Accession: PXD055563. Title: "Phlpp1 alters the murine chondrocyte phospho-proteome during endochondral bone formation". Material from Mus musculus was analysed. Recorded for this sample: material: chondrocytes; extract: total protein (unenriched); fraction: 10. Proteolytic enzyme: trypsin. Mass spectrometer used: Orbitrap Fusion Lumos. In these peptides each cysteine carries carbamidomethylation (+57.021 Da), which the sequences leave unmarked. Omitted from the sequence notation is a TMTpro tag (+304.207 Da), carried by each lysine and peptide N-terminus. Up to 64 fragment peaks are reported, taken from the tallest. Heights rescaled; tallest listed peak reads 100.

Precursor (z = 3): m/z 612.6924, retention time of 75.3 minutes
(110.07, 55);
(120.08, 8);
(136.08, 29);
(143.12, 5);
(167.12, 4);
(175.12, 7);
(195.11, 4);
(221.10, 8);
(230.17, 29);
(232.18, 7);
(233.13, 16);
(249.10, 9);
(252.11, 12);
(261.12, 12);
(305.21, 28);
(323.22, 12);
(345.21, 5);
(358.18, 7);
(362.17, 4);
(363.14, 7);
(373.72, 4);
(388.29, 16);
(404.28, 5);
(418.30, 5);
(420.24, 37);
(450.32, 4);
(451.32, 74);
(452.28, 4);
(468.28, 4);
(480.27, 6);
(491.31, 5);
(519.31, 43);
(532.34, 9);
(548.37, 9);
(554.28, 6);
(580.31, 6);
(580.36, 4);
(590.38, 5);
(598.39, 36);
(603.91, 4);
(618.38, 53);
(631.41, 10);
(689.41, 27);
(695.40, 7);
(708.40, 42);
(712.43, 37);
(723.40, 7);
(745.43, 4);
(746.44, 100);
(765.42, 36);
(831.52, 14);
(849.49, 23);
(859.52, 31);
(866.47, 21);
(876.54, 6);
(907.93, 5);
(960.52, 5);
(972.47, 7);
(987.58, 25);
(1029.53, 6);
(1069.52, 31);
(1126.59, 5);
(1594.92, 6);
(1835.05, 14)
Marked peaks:
451.32 → y1 +K
598.39 → y2 +F
712.43 → y3 +N
849.49 → y4 +H
420.24 → b1 +D
519.31 → b2 +V
618.38 → b3 +V
689.41 → b4 +A
746.44 → b5 +G
859.52 → b6 +I
987.58 → b7 +Q
695.40 → y3-NH3
960.52 → y5-NH3
491.31 → a2
590.38 → a3
831.52 → a6
252.11 → internal-HN
110.07 → immonium H
120.08 → immonium F
305.21 → cleaved tag
Proposed peptide: DVVAGIQHNFK
Estimated confidence: 99%
Other candidates: nothing close
Modifications: only the fixed ones
Molecular formula: C71[13C]14H136N18[15N]4O22
Calculated monoisotopic mass: 1835.0551 Da
Mass error: +0.2 ppm
Intensity explained: 58%
Bonds covered: 10 of 10
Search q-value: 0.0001
Protein: 5'-nucleotidase domain-containing protein 1 (Nt5dc1, Q8C5P5)
Position in protein: 171-181
Observed mass: 1835.055 Da